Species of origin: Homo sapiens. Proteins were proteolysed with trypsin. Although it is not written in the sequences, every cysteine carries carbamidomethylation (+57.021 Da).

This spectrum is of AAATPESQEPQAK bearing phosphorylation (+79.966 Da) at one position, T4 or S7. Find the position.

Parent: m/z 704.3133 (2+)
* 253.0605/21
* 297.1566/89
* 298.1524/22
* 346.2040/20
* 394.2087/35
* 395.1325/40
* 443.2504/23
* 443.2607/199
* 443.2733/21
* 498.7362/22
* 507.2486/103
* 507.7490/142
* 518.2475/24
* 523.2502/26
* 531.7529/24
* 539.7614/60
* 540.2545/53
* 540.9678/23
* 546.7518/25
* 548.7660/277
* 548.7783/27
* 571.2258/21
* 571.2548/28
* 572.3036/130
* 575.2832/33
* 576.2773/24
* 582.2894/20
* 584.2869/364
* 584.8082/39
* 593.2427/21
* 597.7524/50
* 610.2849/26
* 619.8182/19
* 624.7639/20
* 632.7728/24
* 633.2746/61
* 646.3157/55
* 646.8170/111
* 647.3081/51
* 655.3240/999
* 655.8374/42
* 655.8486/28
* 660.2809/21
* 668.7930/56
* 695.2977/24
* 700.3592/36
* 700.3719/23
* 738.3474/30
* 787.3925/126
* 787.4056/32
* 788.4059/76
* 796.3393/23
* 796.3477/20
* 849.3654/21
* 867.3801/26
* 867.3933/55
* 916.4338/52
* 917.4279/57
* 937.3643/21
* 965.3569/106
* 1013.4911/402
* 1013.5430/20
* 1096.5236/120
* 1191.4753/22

The residue carrying it is T4: AAAT(ph)PESQEPQAK. Putting the modification on T4 matches y9 2+ at 507.2486, y7 at 787.3925 and y9 at 1013.4911; putting it on S7 does not.

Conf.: near certain
Identified fragments: 346.2040 (y3); 443.2607 (y4); 572.3036 (y5); 700.3592 (y6); 787.3925 (y7); 916.4338 (y8); 1013.4911 (y9); 507.2486 (y9 2+); 597.7524 (y10 2+); 633.2746 (y11 2+); 668.7930 (y12 2+); 395.1325 (b4); 965.3569 (b9); 498.7362 (y9-NH3 2+); 1096.5236 (y10-H3PO4); 548.7660 (y10-H3PO4 2+); 584.2869 (y11-H3PO4 2+); 624.7639 (y11-NH3 2+); 660.2809 (y12-NH3 2+); 297.1566 (b4-H3PO4); 523.2502 (b6-H3PO4); 610.2849 (b7-H3PO4); 738.3474 (b8-H3PO4); 867.3801 (b9-H3PO4); 937.3643 (a9); 655.3240 (p-H3PO4 2+); 695.2977 (p-H2O 2+); 253.0605 (int AT(ph))